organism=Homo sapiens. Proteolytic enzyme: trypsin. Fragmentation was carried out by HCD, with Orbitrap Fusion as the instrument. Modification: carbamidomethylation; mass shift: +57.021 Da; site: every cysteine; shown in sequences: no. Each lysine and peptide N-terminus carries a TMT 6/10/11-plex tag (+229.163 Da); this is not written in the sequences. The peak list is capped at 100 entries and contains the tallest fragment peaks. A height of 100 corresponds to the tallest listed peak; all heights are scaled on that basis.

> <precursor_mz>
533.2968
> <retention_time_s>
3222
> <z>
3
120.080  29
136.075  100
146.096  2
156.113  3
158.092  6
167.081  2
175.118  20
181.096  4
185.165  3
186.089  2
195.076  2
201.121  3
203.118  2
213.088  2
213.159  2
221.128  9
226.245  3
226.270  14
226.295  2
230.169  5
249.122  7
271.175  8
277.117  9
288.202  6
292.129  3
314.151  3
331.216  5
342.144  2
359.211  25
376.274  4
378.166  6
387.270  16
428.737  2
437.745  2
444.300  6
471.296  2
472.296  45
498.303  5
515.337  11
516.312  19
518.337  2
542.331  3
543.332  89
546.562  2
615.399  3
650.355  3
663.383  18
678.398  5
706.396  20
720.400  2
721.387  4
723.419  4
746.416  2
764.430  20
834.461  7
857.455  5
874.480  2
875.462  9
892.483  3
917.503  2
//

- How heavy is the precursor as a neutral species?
  1596.869 Da, obtained as 3 × (m/z − 1.00728).

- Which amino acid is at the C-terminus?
  It is arginine (R).

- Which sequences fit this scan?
  ELAYQTFEVLR
Match confidence: confident

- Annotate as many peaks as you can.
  [(120.080, "immonium F"), (136.075, "immonium Y"), (158.092, "y1-NH3+"), (175.118, "y1+"), (185.165, "internal VL-CO"), (213.159, "internal VL"), (221.128, "internal TF-CO"), (230.169, "cleaved tag"), (249.122, "internal TF"), (271.175, "y2-NH3+"), (277.117, "internal FE"), (288.202, "y2+"), (292.129, "internal YQ"), (331.216, "a1+"), (359.211, "b1+"), (378.166, "internal TFE"), (387.270, "y3+"), (437.745, "y7-H2O++"), (444.300, "a2+"), (472.296, "b2+"), (498.303, "y4-H2O+"), (515.337, "a3+"), (516.312, "y4+"), (543.332, "b3+"), (663.383, "y5+"), (678.398, "a4+"), (706.396, "b4+"), (746.416, "y6-H2O+"), (764.430, "y6+"), (834.461, "b5+"), (874.480, "y7-H2O+"), (875.462, "y7-NH3+"), (892.483, "y7+")]